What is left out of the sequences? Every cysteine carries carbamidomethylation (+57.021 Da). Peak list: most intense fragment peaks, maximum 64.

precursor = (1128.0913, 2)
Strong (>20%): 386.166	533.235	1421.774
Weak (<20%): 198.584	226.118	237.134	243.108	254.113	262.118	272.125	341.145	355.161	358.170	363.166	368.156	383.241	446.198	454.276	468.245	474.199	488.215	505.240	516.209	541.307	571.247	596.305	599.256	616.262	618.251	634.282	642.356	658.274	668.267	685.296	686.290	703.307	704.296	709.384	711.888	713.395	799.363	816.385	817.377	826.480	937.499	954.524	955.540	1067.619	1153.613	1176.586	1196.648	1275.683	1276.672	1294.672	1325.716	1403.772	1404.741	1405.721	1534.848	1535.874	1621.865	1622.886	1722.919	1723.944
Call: (ac)-TQNFTSLPQELQLATSAHVK
Confidence: 99%
PTMs: acetylation on the N-terminus
Molecular formula: C99H159N27O33
Precursor error: +3.8 ppm
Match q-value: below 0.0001
From protein: Geranylgeranyl transferase type-2 subunit beta (SMACR_08042, A0A8S8ZRU4)
Organism: Sordaria macrospora
Measured neutral mass: 2254.168 Da
Residues whose order the peaks leave open: T1-Q2, P8-Q9, H18-K20
Labelled peaks: y13 (1421.774); b4 (533.235); b3 (386.166); b5 (634.282); b2-H2O (254.113); y7 (713.395); a4 (505.240); int. QN (243.108); y6 (642.356); b5-H2O (616.262); y8 (826.480); b6-H2O (703.307); y10 (1067.619); y16 (1722.919); y13-NH3 (1404.741); y15 (1621.865); int. PQE (355.161); b2 (272.125); y9 (954.524); y5 (541.307); b3-H2O (368.156); int. PQELQL (709.384); int. PQELQ (596.305); b7-H2O (816.385); int. PQ (226.118); y3 (383.241); y11 (1196.648); y14 (1534.848); int. LPQE (468.245); y13-H2O (1403.772); int. NFT (363.166); b6-NH3 (704.296); int. NF (262.118); a3 (358.170); b7-NH3 (817.377); b4-NH3 (516.209); y9-NH3 (937.499); int. HV (237.134); y4 (454.276)

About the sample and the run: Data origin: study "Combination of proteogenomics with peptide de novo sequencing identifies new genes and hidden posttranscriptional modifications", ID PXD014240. The sample analysed here came from Sordaria macrospora. Protein cleavage by trypsin.